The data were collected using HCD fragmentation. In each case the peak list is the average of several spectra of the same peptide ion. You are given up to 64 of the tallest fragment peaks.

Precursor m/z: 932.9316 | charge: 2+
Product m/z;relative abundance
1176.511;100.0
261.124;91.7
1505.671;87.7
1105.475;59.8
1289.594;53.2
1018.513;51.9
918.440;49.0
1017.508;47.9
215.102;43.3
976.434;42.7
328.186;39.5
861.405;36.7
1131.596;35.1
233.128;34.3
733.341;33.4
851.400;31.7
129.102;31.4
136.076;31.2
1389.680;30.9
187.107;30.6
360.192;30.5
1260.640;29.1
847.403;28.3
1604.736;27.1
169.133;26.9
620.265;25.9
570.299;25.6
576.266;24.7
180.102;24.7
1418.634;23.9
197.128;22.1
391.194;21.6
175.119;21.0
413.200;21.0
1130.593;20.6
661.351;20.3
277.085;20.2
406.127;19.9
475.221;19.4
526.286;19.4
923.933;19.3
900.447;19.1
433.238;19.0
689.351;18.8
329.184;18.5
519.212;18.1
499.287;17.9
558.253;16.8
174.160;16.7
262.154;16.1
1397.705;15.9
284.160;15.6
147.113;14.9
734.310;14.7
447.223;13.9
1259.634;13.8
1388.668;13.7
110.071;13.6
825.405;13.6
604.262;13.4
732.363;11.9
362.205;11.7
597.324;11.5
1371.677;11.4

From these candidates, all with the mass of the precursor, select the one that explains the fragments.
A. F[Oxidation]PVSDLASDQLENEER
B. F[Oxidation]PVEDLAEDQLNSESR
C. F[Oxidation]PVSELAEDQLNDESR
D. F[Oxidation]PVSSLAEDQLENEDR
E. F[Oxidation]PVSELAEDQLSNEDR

C, that is, F[Oxidation]PVSELAEDQLNDESR.

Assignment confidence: firm
Fragment matches: y1 (175.12), y2 (262.15), y3 (391.19), y5 (620.27), y6 (733.34), y7 (861.41), y8 (976.43), y9 (1105.48), y10 (1176.51), y11 (1289.59), y12 (1418.63), y13 (1505.67), y14 (1604.74), y15(2+) (851.40), b2 (261.12), b3 (360.19), b4 (447.22), b5 (576.27), b6 (689.35), b5-H2O (558.25), a1 (136.08), a2 (233.13), a6 (661.35), precursor-H2O(2+) (923.93), int(PV-CO) (169.13), int(VS) (187.11), int(PV) (197.13), int(PVS) (284.16), int(PVSE) (413.20), int(PVSEL) (526.29), int(PVSELA) (597.32)